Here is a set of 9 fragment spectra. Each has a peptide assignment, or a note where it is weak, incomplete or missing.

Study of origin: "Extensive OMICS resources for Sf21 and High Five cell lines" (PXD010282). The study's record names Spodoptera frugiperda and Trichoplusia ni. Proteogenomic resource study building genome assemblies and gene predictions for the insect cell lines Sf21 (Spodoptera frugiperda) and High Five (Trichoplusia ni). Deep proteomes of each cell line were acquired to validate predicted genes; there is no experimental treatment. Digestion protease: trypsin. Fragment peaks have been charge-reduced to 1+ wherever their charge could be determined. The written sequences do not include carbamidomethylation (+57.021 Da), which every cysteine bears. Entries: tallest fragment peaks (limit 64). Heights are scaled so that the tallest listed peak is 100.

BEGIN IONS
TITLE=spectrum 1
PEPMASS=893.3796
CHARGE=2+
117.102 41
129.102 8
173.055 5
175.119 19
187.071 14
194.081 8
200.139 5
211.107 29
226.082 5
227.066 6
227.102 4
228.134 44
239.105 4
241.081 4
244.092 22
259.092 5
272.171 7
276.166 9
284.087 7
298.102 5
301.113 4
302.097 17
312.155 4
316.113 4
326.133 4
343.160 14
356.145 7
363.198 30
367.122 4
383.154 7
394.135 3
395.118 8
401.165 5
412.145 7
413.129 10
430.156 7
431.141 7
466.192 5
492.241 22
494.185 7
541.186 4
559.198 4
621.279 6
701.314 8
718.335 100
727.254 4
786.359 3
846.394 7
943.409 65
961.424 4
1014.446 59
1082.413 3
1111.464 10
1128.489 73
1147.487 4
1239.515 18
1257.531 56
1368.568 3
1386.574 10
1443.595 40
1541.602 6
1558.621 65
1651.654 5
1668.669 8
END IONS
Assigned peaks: {"y1": 175.119, "y2": 276.166, "y3": 363.198, "y4": 492.241, "y5": 621.279, "y6": 718.335, "y8": 846.394, "y9": 943.409, "y10": 1014.446, "y11": 1128.489, "y12": 1257.531, "y13": 1386.574, "y14": 1443.595, "y15": 1558.621, "b2": 228.134, "b3": 343.160, "y6-NH3": 701.314, "y11-NH3": 1111.464, "y12-H2O": 1239.515, "y13-H2O": 1368.568, "y15-NH3": 1541.602, "y16-H2O": 1668.669, "b2-NH3": 211.107, "b3-NH3": 326.133, "b4-NH3": 383.154, "a2": 200.139, "int. DG": 173.055, "int. GE": 187.071, "int. AD(-18.01)G": 226.082, "int. PE": 227.102, "int. EE-H2O": 241.081, "int. QD": 244.092, "int. EE": 259.092, "int. DGE-H2O": 284.087, "int. GEE-H2O": 298.102, "int. QDG": 301.113, "int. DGE": 302.097, "int. GEE": 316.113, "int. PEE": 356.145, "int. ENAD(-18.01)": 412.145, "int. QDGE": 430.156, "int. DGEE": 431.141}
Leading candidate: VQDGEENAD(-18.01)GAPEESTR [0.90]
Mods: dehydration on D9
Chemical formula: C70H108N22O33
Order not shown by the fragments: V1-Q2, G10-A11

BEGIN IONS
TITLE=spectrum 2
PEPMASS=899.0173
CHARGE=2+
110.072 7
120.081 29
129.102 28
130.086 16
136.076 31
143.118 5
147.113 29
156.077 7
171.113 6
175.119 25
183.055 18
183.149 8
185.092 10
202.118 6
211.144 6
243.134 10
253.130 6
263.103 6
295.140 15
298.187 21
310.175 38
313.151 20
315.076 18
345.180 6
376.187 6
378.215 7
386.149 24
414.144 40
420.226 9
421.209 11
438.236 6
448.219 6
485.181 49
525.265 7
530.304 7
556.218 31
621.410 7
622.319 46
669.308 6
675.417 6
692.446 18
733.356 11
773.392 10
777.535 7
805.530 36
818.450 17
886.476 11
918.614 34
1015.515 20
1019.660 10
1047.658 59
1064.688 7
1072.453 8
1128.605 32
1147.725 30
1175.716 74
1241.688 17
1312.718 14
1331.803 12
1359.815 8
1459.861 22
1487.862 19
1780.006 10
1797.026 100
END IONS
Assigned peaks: {"y1": 147.113, "y2": 310.175, "y3": 438.236, "y4": 525.265, "y5": 622.319, "b2": 298.187, "b5": 621.410, "b6": 692.446, "b7": 805.530, "b8": 918.614, "b9": 1047.658, "b10": 1175.716, "b13": 1487.862, "y1-H2O": 129.102, "y1-NH3": 130.086, "y3-H2O": 420.226, "y3-NH3": 421.209, "y6-NH3": 733.356, "b3-NH3": 378.215, "b6-NH3": 675.417, "a7": 777.535, "a9": 1019.660, "a10": 1147.725, "a13": 1459.861, "prec": 1797.026, "int. QPS-H2O": 295.140, "int. QPS": 313.151, "imm. Y": 136.076}
Leading candidate: (+27.99)-LRPLLAILEQPSQYK [0.70]

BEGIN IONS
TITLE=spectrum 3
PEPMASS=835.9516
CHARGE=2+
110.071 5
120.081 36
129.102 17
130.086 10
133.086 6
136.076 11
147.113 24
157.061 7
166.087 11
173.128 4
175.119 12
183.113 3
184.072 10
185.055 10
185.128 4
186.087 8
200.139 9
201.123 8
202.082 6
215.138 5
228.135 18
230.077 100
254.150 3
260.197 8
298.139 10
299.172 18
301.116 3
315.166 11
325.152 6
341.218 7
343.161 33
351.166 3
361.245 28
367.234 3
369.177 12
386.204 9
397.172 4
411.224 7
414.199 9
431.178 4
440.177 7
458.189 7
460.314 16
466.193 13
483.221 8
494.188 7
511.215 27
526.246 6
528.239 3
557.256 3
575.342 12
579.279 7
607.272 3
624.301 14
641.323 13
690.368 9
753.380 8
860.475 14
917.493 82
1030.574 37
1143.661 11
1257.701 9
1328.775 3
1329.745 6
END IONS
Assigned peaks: {"y1": 147.113, "y2": 260.197, "y3": 361.245, "y4": 460.314, "y5": 575.342, "y6": 690.368, "y8": 860.475, "y9": 917.493, "y10": 1030.574, "y11": 1143.661, "y12": 1257.701, "b2": 230.077, "b3": 343.161, "b4": 414.199, "b5": 528.239, "b6": 641.323, "y1-H2O": 129.102, "y1-NH3": 130.086, "b3-H2O": 325.152, "b4-NH3": 397.172, "b5-NH3": 511.215, "b6-NH3": 624.301, "a2": 202.082, "a3": 315.166, "a4": 386.204, "int. VT-CO": 173.128, "int. VT-H2O": 183.113, "int. LA": 185.128, "int. AN": 186.087, "int. NL-CO": 200.139, "int. VT": 201.123, "int. TL": 215.138, "int. NL": 228.135, "int. LAN": 299.172, "int. NLL": 341.218, "int. DDVT": 431.178}
Leading candidate: NN(+0.98)LANLLGGIDDVTLK [0.80] / N(+0.98)NLANLLGGIDDVTLK [0.20]
The fragments leave the site open.
Source protein: Eukaryotic translation initiation factor 3 subunit K (LOC118281570, A0A2H1VF90)
Taxon: Spodoptera frugiperda

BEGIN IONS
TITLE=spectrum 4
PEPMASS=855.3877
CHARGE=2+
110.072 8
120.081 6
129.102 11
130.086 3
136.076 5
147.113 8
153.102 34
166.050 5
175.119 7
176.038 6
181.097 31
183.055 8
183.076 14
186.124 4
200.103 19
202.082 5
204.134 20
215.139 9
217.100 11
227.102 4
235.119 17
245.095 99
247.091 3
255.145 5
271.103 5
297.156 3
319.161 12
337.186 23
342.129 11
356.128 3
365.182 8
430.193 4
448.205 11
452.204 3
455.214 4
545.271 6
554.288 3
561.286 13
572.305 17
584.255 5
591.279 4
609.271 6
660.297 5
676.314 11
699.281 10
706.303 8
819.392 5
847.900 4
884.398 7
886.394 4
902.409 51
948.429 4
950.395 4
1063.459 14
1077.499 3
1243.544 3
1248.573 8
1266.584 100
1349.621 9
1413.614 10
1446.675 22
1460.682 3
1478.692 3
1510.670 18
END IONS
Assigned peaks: {"y1": 147.113, "y2": 204.134, "y3": 319.161, "y4": 448.205, "y5": 561.286, "y6": 676.314, "y8": 902.409, "y12": 1266.584, "y13": 1413.614, "y14": 1510.670, "b2": 200.103, "b3": 297.156, "y1-H2O": 129.102, "y1-NH3": 130.086, "y2-H2O": 186.124, "y4-H2O": 430.193, "y8-H2O": 884.398, "y12-H2O": 1248.573, "y13-CH4SO": 1349.621, "y14-CH4SO": 1446.675, "b2-NH3": 183.076, "int. PED": 342.129, "int. PD(-18.01)GL": 365.182, "int. LPED": 455.214, "int. PEDIE": 584.255, "int. PD(-18.01)GLPE": 591.279, "int. PM(+15.99)PD(-18.01)GL": 609.271, "int. PEDIED": 699.281}
Leading candidate: AQPM(+15.99)PD(-18.01)GLPEDIEDGK [0.85]
Mods: oxidation on M4 and dehydration on D6
Chemical formula: C72H112N18O28S
Source protein: Translation elongation factor 2 (LOC118265757, A0A9R0CZA2)
Taxon: Spodoptera frugiperda
Order not shown by the fragments: A1-Q2, P5-L8, P9-E10

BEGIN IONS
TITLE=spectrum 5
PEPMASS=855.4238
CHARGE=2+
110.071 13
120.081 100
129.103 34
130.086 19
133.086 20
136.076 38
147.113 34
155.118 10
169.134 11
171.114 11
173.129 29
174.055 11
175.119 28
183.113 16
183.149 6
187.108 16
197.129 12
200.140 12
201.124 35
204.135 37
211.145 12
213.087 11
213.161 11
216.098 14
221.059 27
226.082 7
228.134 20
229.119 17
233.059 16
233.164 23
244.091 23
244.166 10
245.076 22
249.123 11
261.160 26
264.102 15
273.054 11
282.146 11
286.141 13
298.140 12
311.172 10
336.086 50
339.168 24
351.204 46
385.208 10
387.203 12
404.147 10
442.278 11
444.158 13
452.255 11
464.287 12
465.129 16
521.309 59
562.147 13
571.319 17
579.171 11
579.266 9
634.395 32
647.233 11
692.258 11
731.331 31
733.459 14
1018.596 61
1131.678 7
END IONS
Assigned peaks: {"y1": 147.113, "y2": 204.135, "y3": 351.204, "y4": 464.287, "y5": 521.309, "y6": 634.395, "y7": 733.459, "y10": 1018.596, "y11": 1131.678, "b2": 221.059, "b3": 336.086, "b4": 465.129, "b5": 579.171, "b6": 692.258, "y1-H2O": 129.103, "y1-NH3": 130.086, "y2-NH3": 187.108, "b5-NH3": 562.147, "int. IG": 171.114, "int. NI-CO": 200.140, "int. DI-CO": 201.124, "int. IV": 213.161, "int. EN-CO": 216.098, "int. EN-H2O": 226.082, "int. NI": 228.134, "int. DI": 229.119, "int. LF-CO": 233.164, "int. EN": 244.091, "int. DE": 245.076, "int. LF": 261.160, "int. IGD": 286.141, "int. GDIV": 385.208, "imm. F": 120.081}
Leading candidate: M(+31.99)GDENIGDIVIGLFGK [0.85]
Mods: dioxidation on M1
Chemical formula: C74H120N18O26S
Source protein: Peptidyl-prolyl cis-trans isomerase (LOC118266399, A0A2H1VPI2)
Taxon: Spodoptera frugiperda
Order not shown by the fragments: M1-G2, G7-I9

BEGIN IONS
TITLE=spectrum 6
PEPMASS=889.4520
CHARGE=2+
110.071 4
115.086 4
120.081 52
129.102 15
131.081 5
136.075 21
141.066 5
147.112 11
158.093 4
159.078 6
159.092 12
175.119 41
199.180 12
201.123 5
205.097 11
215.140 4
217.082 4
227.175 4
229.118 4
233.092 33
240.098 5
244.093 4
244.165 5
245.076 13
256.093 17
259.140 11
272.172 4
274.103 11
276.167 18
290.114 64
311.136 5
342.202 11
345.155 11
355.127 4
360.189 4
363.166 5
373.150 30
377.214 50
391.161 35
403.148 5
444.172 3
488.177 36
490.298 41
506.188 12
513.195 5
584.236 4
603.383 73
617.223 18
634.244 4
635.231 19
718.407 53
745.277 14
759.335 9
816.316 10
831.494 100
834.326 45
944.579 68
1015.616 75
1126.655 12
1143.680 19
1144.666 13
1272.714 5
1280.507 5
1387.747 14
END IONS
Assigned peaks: {"y1": 175.119, "y2": 276.167, "y3": 377.214, "y4": 490.298, "y5": 603.383, "y6": 718.407, "y7": 831.494, "y8": 944.579, "y9": 1015.616, "y10": 1143.680, "y11": 1272.714, "y12": 1387.747, "b2": 233.092, "b3": 290.114, "b4": 391.161, "b5": 506.188, "b6": 635.231, "b8": 834.326, "y1-NH3": 158.093, "y2-NH3": 259.140, "y3-NH3": 360.189, "y10-NH3": 1126.655, "b4-H2O": 373.150, "b5-H2O": 488.177, "b6-H2O": 617.223, "b7-H2O": 745.277, "b8-H2O": 816.316, "a2": 205.097, "a4": 363.166, "int. GT-CO": 131.081, "int. GT-H2O": 141.066, "int. GT": 159.078, "int. II-CO": 199.180, "int. ID-CO": 201.123, "int. LT": 215.140, "int. TD": 217.082, "int. II": 227.175, "int. ID": 229.118, "int. DE": 245.076, "int. GTD-H2O": 256.093, "int. GTD": 274.103, "int. IID": 342.202, "int. GTDE": 403.148, "int. DEQA": 444.172, "imm. F": 120.081}
Leading candidate: (+27.99)-GFGTDEQAIIDILTTR [0.90]
Mods: formylation on the N-terminus
Chemical formula: C77H124N20O28
Order not shown by the fragments: G1-F2

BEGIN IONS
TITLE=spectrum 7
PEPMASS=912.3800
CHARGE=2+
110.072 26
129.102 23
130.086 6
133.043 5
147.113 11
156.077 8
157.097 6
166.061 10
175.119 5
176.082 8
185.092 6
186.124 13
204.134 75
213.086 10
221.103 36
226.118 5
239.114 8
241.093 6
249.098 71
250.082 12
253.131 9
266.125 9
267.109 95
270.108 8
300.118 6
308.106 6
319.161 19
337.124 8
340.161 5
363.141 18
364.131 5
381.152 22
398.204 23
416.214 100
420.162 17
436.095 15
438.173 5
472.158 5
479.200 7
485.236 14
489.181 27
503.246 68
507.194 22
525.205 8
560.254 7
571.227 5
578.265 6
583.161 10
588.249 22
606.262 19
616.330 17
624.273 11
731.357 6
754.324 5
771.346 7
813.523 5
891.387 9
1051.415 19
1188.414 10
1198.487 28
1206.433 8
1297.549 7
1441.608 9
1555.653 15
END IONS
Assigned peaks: {"y1": 147.113, "y2": 204.134, "y3": 319.161, "y4": 416.214, "y5": 503.246, "y6": 616.330, "y7": 731.357, "y8": 891.387, "y9": 1051.415, "y10": 1198.487, "y11": 1297.549, "y13": 1441.608, "y14": 1555.653, "b2": 267.109, "b3": 381.152, "b4": 438.173, "b5": 525.205, "b6": 624.273, "b7": 771.346, "b10": 1206.433, "y1-H2O": 129.102, "y1-NH3": 130.086, "y2-H2O": 186.124, "y4-H2O": 398.204, "y5-H2O": 485.236, "b2-H2O": 249.098, "b3-H2O": 363.141, "b4-H2O": 420.162, "b5-H2O": 507.194, "b6-H2O": 606.262, "b10-H2O": 1188.414, "a2": 239.114, "int. SP-CO": 157.097, "int. SP": 185.092, "int. PD": 213.086, "int. PDG": 270.108, "int. SPD": 300.118, "int. FC": 308.106, "int. CCD": 436.095, "int. FCCD": 583.161, "imm. H": 110.072, "imm. C(cam)": 133.043}
Leading candidate: EHNGSVFCCDISPDGK picked at isotope +2 [0.99]
Mods: only the fixed ones
Chemical formula: C74H112N22O28S2
Source protein: Angio-associated migratory cell protein (LOC118273124, A0A2H1WXL3)
Taxon: Spodoptera frugiperda
Order not shown by the fragments: E1-H2

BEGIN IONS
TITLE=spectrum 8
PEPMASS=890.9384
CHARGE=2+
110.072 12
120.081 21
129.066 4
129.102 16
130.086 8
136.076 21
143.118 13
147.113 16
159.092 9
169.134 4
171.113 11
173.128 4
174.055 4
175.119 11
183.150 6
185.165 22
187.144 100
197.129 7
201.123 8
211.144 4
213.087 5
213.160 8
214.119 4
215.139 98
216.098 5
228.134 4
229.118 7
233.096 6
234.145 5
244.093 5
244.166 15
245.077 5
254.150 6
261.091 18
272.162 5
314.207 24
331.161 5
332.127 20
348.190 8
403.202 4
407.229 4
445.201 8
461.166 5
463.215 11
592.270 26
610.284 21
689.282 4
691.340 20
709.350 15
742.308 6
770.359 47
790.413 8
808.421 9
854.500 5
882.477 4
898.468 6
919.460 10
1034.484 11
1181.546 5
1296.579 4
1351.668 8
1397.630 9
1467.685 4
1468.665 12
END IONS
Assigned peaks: no assignments
Leading candidate: no confident match

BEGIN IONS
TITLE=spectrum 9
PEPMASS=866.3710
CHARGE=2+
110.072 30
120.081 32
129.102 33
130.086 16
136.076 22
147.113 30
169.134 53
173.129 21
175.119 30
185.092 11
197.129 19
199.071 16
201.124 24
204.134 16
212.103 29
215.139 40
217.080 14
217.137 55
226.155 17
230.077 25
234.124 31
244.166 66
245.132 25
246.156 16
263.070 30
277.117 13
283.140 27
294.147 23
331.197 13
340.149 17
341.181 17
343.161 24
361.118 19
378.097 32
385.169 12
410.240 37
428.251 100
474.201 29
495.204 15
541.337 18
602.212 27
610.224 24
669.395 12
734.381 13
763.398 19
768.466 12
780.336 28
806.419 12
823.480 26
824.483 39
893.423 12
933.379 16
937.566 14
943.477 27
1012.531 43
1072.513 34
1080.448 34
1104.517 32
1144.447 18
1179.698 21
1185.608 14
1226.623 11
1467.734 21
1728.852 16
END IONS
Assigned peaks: {"y1": 147.113, "y2": 294.147, "y9": 1144.447, "b2": 245.132, "b4": 474.201, "y1-H2O": 129.102, "y1-NH3": 130.086, "y8-CH4SO": 933.379, "y9-CH4SO": 1080.448, "a2": 217.137, "imm. F": 120.081}
Leading candidate: LMNDIFEDENTDM(+15.99)K picked at isotope +1 [0.60]